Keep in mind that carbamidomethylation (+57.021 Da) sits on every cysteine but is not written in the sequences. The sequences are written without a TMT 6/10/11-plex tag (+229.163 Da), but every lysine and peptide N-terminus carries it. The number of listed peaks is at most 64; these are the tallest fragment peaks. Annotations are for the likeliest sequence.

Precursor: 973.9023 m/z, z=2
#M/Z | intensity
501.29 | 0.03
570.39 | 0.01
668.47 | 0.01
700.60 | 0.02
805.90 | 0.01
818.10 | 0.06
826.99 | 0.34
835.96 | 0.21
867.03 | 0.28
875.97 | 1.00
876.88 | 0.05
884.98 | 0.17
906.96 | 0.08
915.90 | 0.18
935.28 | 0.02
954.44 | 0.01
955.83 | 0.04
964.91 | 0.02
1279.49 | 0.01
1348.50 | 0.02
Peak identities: y5+ at 501.29, b7+ at 884.98, b10+ +S(ph)RA at 1279.49, y6-H3PO4+ at 570.39, b8-H3PO4+ at 954.44, b11-H3PO4+ at 1348.50
Proposed sequence: GTGGS(ph)ESS(ph)RAS(ph)GLVGR
Confidence: 20%
Alternative assignments: GTGGS(ph)ES(ph)SRAS(ph)GLVGR (15%); GTGGSES(ph)S(ph)RAS(ph)GLVGR (15%); GT(ph)GGSESS(ph)RAS(ph)GLVGR (15%); another sequence or form (35%)
Too few site-determining ions to place the modification firmly.

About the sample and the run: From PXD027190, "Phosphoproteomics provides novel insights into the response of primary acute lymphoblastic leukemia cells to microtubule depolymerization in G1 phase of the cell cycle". Source species: Homo sapiens. Cleaved with trypsin. Instrument: Orbitrap Fusion Lumos. Fragment m/z values are accurate only to about 0.5.